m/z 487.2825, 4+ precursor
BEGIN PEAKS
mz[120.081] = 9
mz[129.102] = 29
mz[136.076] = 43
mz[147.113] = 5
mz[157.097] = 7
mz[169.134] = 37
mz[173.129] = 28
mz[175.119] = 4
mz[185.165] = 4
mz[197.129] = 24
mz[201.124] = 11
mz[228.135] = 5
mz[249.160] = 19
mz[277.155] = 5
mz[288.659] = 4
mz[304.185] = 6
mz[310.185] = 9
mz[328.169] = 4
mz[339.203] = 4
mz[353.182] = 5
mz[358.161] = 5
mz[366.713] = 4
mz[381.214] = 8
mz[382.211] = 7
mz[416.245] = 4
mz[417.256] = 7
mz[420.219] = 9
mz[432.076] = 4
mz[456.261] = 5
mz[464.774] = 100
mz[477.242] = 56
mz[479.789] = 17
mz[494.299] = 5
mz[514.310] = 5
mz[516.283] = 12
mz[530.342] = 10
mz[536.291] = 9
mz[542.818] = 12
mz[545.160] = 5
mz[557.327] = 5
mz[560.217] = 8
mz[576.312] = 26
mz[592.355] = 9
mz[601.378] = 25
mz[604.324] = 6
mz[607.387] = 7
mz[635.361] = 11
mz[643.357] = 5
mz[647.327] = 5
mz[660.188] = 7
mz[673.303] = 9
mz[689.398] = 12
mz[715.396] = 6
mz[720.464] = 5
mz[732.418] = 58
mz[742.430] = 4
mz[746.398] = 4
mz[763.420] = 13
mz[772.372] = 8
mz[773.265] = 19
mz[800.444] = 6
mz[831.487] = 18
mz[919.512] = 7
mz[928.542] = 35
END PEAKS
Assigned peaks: 147.113: y1, 417.256: y3, 530.342: y4, 601.378: y5, 732.418: y6, 366.713: y6 2+, 831.487: y7, 416.245: y7 2+, 928.542: y8, 464.774: y8 2+, 310.185: y8 3+, 514.310: y9 2+, 542.818: y10 2+, 592.355: y11 2+, 557.327: y15 3+, 277.155: b2, 536.291: b4, 635.361: b5, 763.420: b6, 382.211: b6 2+, 919.512: b8, 129.102: y1-H2O, 715.396: y6-NH3, 456.261: y8-NH3 2+, 746.398: b6-NH3, 249.160: a2, 157.097: internal VG, 169.134: internal VP-CO, 197.129: internal VP, 228.135: internal VQ, 328.169: internal PVM, 136.076: immonium Y
Candidate: YLKMVQVGVPVMAIRNK
Chance of being right: 99%
Intensity explained: 63%
Backbone bonds with an ion: 13 of 16
Species: Homo sapiens
Observed mass: 1945.101 Da

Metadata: Sampled organism(s): Homo sapiens. The proteins underwent trypsin digestion. How were the ions fragmented? By HCD.